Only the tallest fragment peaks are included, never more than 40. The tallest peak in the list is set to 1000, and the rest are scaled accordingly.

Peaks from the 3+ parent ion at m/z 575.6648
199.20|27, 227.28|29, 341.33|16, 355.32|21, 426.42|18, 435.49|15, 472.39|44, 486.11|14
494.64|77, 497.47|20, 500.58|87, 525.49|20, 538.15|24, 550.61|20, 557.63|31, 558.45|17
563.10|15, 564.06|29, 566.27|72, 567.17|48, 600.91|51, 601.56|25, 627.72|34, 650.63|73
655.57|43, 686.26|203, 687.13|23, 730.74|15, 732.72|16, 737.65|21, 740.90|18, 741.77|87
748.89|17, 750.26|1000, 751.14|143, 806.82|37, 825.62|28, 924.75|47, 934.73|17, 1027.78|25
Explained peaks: y4 (472.39), y11²⁺ (600.91), y12²⁺ +V (650.63), y13²⁺ +A (686.26), y14²⁺ +Q (750.26), y14³⁺ (500.58), y15³⁺ +I (538.15), b2 +LI (227.28), b3 +Q (355.32), b5 +AV (525.49), y14-NH3²⁺ (741.77), a2 (199.20)
Peptide call: LIQAVTEALAKDPEVK (confidence 99%)
Formula: C77H133N19O25 | Calculated mass: 1723.9720 Da | Share of listed intensity explained: 65% | Cleavages seen: 6 of 15 | Source protein: Glutamate decarboxylase (SELMODRAFT_164618, D8QTG6) | Taxon: Selaginella moellendorffii | Order not fixed by the main ion series: T6-D12, P13-K16

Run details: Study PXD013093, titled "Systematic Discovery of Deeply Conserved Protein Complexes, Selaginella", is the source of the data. The specimen is from Selaginella moellendorffii. The peptides come from proteins digested with trypsin. The instrument used was Orbitrap Fusion Lumos. Fragment masses are of low resolution, good to about 0.5 m/z.